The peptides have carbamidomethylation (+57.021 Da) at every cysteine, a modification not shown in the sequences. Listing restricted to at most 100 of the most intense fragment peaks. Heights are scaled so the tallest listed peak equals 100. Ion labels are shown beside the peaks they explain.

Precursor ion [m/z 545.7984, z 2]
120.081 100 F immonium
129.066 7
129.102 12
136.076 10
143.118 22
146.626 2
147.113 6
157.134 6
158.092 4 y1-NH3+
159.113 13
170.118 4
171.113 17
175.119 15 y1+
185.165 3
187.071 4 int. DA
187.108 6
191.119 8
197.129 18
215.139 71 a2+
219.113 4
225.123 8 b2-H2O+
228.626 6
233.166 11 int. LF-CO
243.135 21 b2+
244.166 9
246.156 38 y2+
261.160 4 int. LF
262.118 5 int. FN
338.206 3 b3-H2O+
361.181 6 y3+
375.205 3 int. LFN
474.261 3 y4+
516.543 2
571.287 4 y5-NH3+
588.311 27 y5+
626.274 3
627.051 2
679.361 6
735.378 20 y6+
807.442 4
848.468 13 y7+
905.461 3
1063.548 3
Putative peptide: EILFNIDAR, probability 0.99
PTMs: none
Elemental formula: C49H79N13O15
Calculated monoisotopic mass: 1089.5819 Da
Matched intensity: 67%
Backbone bonds with an ion: 7 of 8
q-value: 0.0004
Observed mass: 1089.582 Da

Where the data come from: enzyme=trypsin. Mass spectrometer: Q Exactive HF. Fragmentation method: HCD.